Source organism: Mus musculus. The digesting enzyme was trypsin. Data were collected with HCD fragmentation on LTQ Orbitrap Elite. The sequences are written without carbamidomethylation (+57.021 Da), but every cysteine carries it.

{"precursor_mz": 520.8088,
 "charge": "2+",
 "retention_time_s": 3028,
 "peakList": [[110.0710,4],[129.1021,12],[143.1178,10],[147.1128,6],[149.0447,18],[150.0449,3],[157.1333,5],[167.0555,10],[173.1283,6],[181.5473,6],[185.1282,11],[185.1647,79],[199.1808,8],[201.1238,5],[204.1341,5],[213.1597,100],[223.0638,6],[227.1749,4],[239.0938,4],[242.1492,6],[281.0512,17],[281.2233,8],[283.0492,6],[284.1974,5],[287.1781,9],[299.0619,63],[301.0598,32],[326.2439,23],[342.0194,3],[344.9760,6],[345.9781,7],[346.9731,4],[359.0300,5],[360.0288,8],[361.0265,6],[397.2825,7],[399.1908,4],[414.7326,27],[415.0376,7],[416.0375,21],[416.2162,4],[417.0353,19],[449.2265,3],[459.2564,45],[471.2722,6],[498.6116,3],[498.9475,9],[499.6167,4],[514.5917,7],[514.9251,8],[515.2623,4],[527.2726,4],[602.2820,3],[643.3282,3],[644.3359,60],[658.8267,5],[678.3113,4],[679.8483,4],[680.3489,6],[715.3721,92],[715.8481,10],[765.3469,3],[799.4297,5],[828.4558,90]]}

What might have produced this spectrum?
VLIAGQPGTGK (0.99)

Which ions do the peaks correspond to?
y1-18 = 129.10 | y1 = 147.11 | internal IA-28 = 157.13 | internal IA = 185.13 | a2 = 185.16 | internal LI-28 = 199.18 | y2 = 204.13 | b2 = 213.16 | internal LI = 227.17 | internal IAG = 242.15 | b3 = 326.24 | b4 = 397.28 | y9(2+) = 414.73 | y5 = 459.26 | y10(2+) = 471.27 | y7 = 644.34 | y8 = 715.37 | y9 = 828.46

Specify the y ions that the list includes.
y1, y2, y5, y7, y8, y9 and y10.

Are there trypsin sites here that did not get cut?
There are none.

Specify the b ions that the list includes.
b2, b3 and b4.

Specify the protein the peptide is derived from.
RuvB-like 2 (Ruvbl2, Q9WTM5), residues 73 to 83.